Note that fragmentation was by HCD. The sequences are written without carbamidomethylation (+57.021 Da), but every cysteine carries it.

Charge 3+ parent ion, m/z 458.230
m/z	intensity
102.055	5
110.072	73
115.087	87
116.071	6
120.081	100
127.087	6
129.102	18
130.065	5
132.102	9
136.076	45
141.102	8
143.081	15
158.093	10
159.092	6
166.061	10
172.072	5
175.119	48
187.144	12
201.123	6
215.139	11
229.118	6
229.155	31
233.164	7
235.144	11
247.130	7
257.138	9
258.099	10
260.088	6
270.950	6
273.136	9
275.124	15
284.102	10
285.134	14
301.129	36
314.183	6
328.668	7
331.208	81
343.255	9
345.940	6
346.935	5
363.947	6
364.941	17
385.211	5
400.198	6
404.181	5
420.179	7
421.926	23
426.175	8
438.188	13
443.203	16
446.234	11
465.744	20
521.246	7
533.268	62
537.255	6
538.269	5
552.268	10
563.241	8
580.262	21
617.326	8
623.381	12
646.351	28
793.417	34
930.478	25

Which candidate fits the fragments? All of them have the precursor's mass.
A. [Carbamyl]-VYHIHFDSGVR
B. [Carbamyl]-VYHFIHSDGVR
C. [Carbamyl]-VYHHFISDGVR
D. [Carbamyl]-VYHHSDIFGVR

Candidate C: [Carbamyl]-VYHHFISDGVR.

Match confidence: 99%
Marked peaks: 110.072 -> imm H, 115.087 -> a1+, 120.081 -> imm F, 136.076 -> imm Y, 143.081 -> b1+, 158.093 -> y1-NH3+, 175.119 -> y1+, 201.123 -> internal-IS, 247.130 -> internal-HH-CO, 257.138 -> internal-HF-CO, 260.088 -> internal-SDG, 273.136 -> internal-YH-CO, 275.124 -> internal-HH, 285.134 -> internal-HF, 301.129 -> internal-YH, 314.183 -> y3-NH3+, 331.208 -> y3+, 438.188 -> internal-YHH, 443.203 -> b3+, 446.234 -> y4+, 465.744 -> y8++, 533.268 -> y5+, 552.268 -> a4+, 580.262 -> b4+, 646.351 -> y6+, 793.417 -> y7+, 930.478 -> y8+